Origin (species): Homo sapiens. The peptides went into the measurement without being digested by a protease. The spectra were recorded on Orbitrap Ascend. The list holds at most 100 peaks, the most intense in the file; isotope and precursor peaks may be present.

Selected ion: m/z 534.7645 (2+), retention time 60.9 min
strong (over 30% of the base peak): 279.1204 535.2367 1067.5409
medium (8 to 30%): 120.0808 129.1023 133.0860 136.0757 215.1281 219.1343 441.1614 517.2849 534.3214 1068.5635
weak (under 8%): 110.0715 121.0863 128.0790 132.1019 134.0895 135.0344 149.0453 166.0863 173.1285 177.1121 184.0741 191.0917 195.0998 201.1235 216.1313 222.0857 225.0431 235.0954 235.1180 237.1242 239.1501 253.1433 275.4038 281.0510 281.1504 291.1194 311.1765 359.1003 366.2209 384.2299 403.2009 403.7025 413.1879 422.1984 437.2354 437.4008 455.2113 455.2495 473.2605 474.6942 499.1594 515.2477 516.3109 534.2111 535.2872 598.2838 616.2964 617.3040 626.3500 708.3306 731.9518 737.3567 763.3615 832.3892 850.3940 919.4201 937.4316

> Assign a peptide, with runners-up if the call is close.
KEDAATFSSL (very high)

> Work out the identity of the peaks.
132.1019 is y1 +L; 219.1343 is y2 +S; 515.2477 is b5; 616.2964 is b6 +T; 763.3615 is b7 +F; 850.3940 is b8 +S; 937.4316 is b9 +S; 201.1235 is y2-H2O; 598.2838 is b6-H2O; 832.3892 is b8-H2O; 919.4201 is b9-H2O; 120.0808 is immonium F; 617.3040 is b6 13C

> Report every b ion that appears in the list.
b5, b6, b7, b8 and b9.

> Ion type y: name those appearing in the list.
y1 and y2.